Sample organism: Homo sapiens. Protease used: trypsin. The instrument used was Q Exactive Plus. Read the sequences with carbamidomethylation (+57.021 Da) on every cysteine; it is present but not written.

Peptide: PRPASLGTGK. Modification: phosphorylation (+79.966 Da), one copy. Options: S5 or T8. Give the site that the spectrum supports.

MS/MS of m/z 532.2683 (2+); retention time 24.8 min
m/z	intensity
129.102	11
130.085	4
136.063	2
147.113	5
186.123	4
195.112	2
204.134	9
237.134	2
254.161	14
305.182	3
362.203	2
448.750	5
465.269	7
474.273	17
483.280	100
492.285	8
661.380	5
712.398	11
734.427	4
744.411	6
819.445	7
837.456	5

The modification is placed on S5, which gives PRPAS(ph)LGTGK. Supporting ion data: y3+ at 305.182 and y4+ at 362.203. Fit: S5, not T8.

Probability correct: 99%
Matched peaks: 483.280 p-H3PO4++ | 254.161 b2+ | 712.398 y8-H3PO4+ | 129.102 y1-H2O+ | 204.134 y2+ | 819.445 b9-H3PO4+ | 661.380 b7-H3PO4+ | 147.113 y1+ | 186.123 y2-H2O+ | 130.085 y1-NH3+ | 305.182 y3+ | 362.203 y4+ | 237.134 b2-NH3+